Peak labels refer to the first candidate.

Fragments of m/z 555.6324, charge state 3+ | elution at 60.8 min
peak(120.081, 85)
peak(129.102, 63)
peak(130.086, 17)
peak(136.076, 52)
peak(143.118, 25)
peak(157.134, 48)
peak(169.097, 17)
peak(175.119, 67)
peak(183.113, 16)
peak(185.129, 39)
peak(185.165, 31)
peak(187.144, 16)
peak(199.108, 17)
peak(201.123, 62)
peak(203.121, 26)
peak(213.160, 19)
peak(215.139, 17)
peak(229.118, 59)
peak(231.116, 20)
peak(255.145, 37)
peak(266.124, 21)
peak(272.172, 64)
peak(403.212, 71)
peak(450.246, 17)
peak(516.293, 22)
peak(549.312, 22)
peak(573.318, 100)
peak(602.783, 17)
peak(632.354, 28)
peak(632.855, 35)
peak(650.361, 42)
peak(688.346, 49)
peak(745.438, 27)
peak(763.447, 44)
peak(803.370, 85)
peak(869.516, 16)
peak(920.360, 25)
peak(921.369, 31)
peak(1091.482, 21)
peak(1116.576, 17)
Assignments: {"175.119": "y(1) +R", "272.172": "y(2) +P", "403.212": "y(3) +M", "516.293": "y(4) +L", "573.318": "y(5) +G", "688.346": "y(6) +D", "803.370": "y(7) +D", "1116.576": "y(10) +TLV", "185.129": "b(2) +LA", "450.246": "b(5) +GAH", "549.312": "b(6) +V", "650.361": "b(7) +T", "763.447": "b(8) +L", "255.145": "y(2)-17", "632.354": "b(7)-18", "745.438": "b(8)-18", "157.134": "a(2)", "183.113": "VT-18 internal", "185.165": "LV-28 internal", "187.144": "TL-28 internal", "201.123": "VT internal", "213.160": "LV internal", "215.139": "TL internal", "266.124": "GAH internal"}
Candidate sequences:
1. LAGAHVTLVDDGLMPR, 0.99
Chemical formula: C72H121N21O22S
Monoisotopic mass: 1663.8716 Da
Mass error: +2.3 ppm
Matched intensity: 65%
Bond coverage: 12 of 15
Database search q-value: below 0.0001
Source protein: PmbA/tldD protein (MXAN_2518, Q1D9D6)
Measured neutral mass: 1663.875 Da

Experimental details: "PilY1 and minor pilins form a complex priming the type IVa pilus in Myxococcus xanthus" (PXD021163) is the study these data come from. organism=Myxococcus xanthus DK 1622. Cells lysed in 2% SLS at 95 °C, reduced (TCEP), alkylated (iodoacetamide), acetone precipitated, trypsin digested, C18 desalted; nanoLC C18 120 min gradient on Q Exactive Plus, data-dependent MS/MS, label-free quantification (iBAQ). Sample details: strain: DK1622 derivative. The digesting enzyme was trypsin.